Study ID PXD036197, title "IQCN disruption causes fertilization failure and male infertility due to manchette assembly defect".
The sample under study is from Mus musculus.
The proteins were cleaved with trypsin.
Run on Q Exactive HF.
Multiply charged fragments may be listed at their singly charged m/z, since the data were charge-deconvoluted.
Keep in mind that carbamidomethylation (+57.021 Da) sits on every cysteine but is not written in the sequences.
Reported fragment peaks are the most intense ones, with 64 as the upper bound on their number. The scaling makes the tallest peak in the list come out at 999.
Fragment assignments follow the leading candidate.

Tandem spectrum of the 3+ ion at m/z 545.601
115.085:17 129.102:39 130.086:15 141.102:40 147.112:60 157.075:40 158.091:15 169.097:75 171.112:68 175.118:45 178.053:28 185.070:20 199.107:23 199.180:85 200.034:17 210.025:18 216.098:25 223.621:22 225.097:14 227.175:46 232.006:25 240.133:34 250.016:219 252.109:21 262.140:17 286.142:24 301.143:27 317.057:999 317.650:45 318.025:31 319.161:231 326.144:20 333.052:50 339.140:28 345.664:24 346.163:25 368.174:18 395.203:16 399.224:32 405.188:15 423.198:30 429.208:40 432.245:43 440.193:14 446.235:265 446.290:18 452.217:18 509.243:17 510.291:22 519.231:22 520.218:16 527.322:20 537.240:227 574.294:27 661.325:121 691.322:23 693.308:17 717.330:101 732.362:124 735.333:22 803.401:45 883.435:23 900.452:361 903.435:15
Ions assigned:
* 175.118 = y_1 +R
* 446.235 = y_4 +PSS
* 223.621 = y_4(2+)
* 574.294 = y_5 +Q
* 661.325 = y_6 +S
* 732.362 = y_7 +A
* 803.401 = y_8 +A
* 900.452 = y_9 +P
* 199.107 = b_2 +PT
* 286.142 = b_3 +S
* 423.198 = b_4 +H
* 537.240 = b_5 +N
* 317.650 = b_6(2+) +P
* 735.333 = b_7 +T
* 368.174 = b_7(2+)
* 903.435 = b_9 +PA
* 452.217 = b_9(2+)
* 158.091 = y_1-17
* 429.208 = y_4-17
* 405.188 = b_4-18
* 519.231 = b_5-18
* 520.218 = b_5-17
* 717.330 = b_7-18
* 171.112 = a_2
* 395.203 = a_4
* 509.243 = a_5
* 141.102 = int. PA-28
* 169.097 = int. PA
* 216.098 = int. SQ
* 225.097 = int. SH
* 240.133 = int. PAA
* 252.109 = int. HN
* 326.144 = int. TSH
* 339.140 = int. SHN
Top candidate: PTSHNPTPAASQPSSR
P(correct): 0.99
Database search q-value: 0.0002; Protein match: Alpha-N-acetylgalactosaminide alpha-2,6-sialyltransferase 2 (St6galnac2, C0J8I2); Protein positions: 55-70; Protein's organism: Mus musculus